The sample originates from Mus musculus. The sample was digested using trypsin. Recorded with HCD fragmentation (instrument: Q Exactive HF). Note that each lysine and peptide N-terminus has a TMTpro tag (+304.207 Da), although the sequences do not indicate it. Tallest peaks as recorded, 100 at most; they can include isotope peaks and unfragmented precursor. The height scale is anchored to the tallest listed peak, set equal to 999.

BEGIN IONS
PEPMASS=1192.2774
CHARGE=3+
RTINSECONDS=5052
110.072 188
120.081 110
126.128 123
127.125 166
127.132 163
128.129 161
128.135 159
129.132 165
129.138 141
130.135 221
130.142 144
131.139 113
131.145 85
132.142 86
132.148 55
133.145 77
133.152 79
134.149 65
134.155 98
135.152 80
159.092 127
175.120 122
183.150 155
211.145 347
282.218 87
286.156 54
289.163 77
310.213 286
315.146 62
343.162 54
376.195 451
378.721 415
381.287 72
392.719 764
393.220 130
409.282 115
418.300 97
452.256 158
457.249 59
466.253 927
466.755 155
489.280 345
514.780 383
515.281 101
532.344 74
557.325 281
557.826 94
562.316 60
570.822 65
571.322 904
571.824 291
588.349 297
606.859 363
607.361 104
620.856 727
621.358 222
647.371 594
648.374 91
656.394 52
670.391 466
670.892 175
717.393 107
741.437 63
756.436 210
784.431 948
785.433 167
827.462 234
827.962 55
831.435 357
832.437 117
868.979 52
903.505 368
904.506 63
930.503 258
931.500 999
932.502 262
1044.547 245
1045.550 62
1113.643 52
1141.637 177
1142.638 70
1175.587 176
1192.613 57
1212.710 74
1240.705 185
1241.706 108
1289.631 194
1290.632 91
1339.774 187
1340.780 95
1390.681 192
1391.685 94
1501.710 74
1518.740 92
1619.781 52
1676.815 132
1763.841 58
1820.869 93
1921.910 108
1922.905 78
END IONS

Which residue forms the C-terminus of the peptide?
R = arginine.

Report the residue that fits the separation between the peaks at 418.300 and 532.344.
The residue matching the gap of 114.044 is asparagine (N), residue mass 114.043.

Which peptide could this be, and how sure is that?
LNDHFPLVVWQTGSGTQTNMNVNEVISNR
Estimated probability: 99%
Alternative assignments: -

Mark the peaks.
110.072 (H immonium), 120.081 (F immonium), 126.128 (reporter ion), 127.125 (reporter ion), 127.132 (reporter ion), 128.129 (reporter ion), 128.135 (reporter ion), 129.132 (reporter ion), 129.138 (reporter ion), 130.135 (reporter ion), 130.142 (reporter ion), 131.139 (reporter ion), 131.145 (reporter ion), 132.142 (reporter ion), 132.148 (reporter ion), 133.145 (reporter ion), 133.152 (reporter ion), 134.149 (reporter ion), 134.155 (reporter ion), 135.152 (reporter ion), 159.092 (W immonium), 175.120 (y1), 183.150 (int. PL-CO), 211.145 (int. PL), 286.156 (int. VW), 289.163 (y2), 310.213 (int. PLV), 315.146 (int. WQ), 343.162 (int. VNE), 376.195 (y3), 392.719 (b4++), 393.220 (b4++ isotope), 409.282 (int. PLVV), 418.300 (b1), 457.249 (b5-H2O++), 466.253 (b5++), 466.755 (b5++ isotope), 489.280 (y4), 514.780 (b6++), 515.281 (b6++ isotope), 532.344 (b2), 562.316 (b7-H2O++), 571.322 (b7++), 571.824 (b7++ isotope), 588.349 (y5), 620.856 (b8++), 621.358 (b8++ isotope), 647.371 (b3), 648.374 (b3 isotope), 670.391 (b9++), 670.892 (b9++ isotope), 717.393 (y6), 756.436 (a4), 784.431 (b4), 785.433 (b4 isotope), 827.462 (b11++), 827.962 (b11++ isotope), 831.435 (y7), 832.437 (y7 isotope), 868.979 (b12-H2O++), 903.505 (a5), 904.506 (a5 isotope), 930.503 (y8), 931.500 (b5), 932.502 (b5 isotope), 1044.547 (y9), 1045.550 (y9 isotope), 1113.643 (a7), 1141.637 (b7), 1142.638 (b7 isotope), 1175.587 (y10), 1212.710 (a8), 1240.705 (b8), 1241.706 (b8 isotope), 1289.631 (y11), 1290.632 (y11 isotope), 1339.774 (b9), 1340.780 (b9 isotope), 1390.681 (y12), 1391.685 (y12 isotope), 1501.710 (y13-NH3), 1518.740 (y13), 1619.781 (y14), 1676.815 (y15), 1763.841 (y16), 1820.869 (y17), 1921.910 (y18), 1922.905 (y18 isotope)

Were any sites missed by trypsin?
No.